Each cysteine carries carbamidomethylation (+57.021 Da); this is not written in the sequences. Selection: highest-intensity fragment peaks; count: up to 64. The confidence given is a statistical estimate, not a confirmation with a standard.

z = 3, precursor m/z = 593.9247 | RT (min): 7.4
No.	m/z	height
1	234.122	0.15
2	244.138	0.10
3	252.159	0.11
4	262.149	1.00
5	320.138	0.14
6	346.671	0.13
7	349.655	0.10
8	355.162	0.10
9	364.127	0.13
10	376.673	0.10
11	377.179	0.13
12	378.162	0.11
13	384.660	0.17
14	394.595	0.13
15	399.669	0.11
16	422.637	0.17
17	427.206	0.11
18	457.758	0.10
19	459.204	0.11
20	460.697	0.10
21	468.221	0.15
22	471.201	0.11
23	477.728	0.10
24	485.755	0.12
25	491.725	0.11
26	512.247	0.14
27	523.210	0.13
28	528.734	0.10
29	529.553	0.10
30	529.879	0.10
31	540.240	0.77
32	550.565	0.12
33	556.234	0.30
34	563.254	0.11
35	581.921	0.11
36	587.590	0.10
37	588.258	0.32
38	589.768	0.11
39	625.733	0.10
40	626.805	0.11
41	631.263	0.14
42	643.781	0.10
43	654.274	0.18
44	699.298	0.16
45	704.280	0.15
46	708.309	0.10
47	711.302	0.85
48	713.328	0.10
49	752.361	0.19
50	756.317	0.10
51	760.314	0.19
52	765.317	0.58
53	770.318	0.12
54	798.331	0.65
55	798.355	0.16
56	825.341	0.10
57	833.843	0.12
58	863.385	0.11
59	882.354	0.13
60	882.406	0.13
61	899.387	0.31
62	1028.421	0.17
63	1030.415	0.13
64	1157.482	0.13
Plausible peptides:
* LHDEKEETSGNYDSR (confident, 99%)
Formula: C72H110N22O31; Calculated mass: 1778.7707 Da; Matched intensity: 59%; Backbone bonds with an ion: 11 of 14; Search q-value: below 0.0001; Source protein: Protein diaphanous homolog 1 (Diaph1, O08808); Protein positions: 189-203; Organism: Mus musculus; Precursor neutral mass: 1778.752 Da; Residues whose order the peaks leave open: D3-K5, S14-R15
Ions assigned: 244.138 (y2-18) | 262.149 (y2) | 376.673 (b6(2+)) | 377.179 (y3) | 399.669 (y7(2+)) | 491.725 (b8(2+)) | 523.210 (y4-17) | 540.240 (y4) | 556.234 (y14(3+)) | 588.258 (precursor-17(3+)) | 654.274 (y5) | 699.298 (y12-17(2+)) | 711.302 (y6) | 752.361 (b6) | 756.317 (y13-18(2+)) | 765.317 (y13(2+)) | 798.331 (y7) | 825.341 (y14-17(2+)) | 833.843 (y14(2+)) | 863.385 (b7-18) | 882.354 (y8-17) | 899.387 (y8) | 1028.421 (y9) | 1157.482 (y10)

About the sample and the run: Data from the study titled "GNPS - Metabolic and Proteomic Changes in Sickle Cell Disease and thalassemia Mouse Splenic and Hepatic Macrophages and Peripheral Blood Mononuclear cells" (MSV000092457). Taxonomy: Mus musculus. The sample: material: spleen macrophages; health: beta-thalassemia; genotype: Hbbth3/+ (heterozygous beta1/beta2 globin deletion). Proteins were digested with trypsin. Data were collected on timsTOF Pro 2.